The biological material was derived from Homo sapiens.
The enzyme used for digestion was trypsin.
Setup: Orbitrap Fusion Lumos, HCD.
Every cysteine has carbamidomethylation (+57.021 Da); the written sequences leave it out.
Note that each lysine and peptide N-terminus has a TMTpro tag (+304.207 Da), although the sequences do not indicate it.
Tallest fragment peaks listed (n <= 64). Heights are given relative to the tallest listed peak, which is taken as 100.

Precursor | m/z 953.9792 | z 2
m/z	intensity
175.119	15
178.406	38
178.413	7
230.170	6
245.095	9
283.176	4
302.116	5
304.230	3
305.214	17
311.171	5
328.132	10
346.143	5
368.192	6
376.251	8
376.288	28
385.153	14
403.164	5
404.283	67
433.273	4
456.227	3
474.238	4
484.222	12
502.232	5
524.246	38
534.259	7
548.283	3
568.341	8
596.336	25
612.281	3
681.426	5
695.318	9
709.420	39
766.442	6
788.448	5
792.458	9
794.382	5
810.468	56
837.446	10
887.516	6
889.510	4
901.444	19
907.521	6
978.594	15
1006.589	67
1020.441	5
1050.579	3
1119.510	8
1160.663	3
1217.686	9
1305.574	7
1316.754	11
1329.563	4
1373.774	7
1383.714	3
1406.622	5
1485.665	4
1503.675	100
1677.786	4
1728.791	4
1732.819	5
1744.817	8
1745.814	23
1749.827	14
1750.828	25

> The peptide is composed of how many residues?
A total of 14 residues.

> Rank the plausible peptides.
VPTGEVYFADSFDR
Est. probability: 99%

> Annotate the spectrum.
- 1503.675: y13
- 404.283: b1
- 524.246: y4
- 376.288: a1
- 305.214: intact tag
- 175.119: y1
- 1119.510: y9
- 1305.574: y11
- 887.516: b6
- 1020.441: y8
- 788.448: b5
- 1406.622: y12
- 1485.665: y13-H2O
- 1050.579: b7
- 1383.714: b10